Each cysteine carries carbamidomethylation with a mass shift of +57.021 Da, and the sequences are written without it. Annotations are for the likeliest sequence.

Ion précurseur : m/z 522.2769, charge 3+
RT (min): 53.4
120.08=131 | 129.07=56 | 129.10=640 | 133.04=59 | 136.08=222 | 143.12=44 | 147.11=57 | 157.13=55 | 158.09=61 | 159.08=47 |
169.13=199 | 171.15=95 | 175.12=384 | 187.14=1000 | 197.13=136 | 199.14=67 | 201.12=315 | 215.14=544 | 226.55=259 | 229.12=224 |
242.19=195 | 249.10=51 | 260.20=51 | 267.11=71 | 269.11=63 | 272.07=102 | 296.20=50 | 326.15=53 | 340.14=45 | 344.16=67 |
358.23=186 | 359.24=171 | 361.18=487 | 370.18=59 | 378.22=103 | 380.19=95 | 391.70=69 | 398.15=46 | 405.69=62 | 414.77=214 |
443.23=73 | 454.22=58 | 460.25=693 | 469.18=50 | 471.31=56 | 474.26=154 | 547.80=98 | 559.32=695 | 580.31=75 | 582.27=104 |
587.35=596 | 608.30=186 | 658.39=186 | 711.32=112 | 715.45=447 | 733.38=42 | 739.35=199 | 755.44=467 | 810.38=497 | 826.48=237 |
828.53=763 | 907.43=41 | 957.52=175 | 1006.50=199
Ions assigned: 175.12 y1; 361.18 y3; 460.25 y4; 559.32 y5; 658.39 y6; 755.44 y7; 378.22 y7²⁺; 826.48 y8; 957.52 y9; 547.80 y10²⁺; 733.38 y13²⁺; 229.12 b2; 608.30 b5; 739.35 b6; 370.18 b6²⁺; 810.38 b7; 405.69 b7²⁺; 907.43 b8; 454.22 b8²⁺; 1006.50 b9; 158.09 y1-NH3; 344.16 y3-NH3; 443.23 y4-NH3; 201.12 a2; 580.31 a5; 169.13 int PV-CO; 171.15 int VV-CO; 197.13 int PV; 199.14 int VV; 249.10 int EH-H2O; 267.11 int EH; 269.11 int HM; 296.20 int PVV; 340.14 int HMA; 380.19 int IEH; 398.15 int EHM; 469.18 int EHMA
Putative peptide: VEIEHMAPVVVGER
Reliability: confident, 99%
Explained intensity: 51%; Backbone bonds with an ion: 11 of 13; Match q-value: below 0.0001; Protein's organism: Fervidobacterium pennivorans
Probably mixed in: TILKLDLAR (2+, m/z 521.83): 215.14 b2; 359.24 y3; 474.26 y4; 587.35 y5; 715.45 y6; 828.53 y7

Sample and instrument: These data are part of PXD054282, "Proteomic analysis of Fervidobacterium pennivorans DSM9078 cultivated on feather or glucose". The biological material was derived from Fervidobacterium pennivorans DSM 9078. Proteins were extracted by bead-beating, briefly run into SDS-PAGE as a single band, alkylated and digested with trypsin. Peptides were analysed on an Orbitrap Exploris 480 in data-dependent mode and quantified by spectral counting. Digestion protease: trypsin. Tandem mass spectra were obtained on Orbitrap Exploris 480.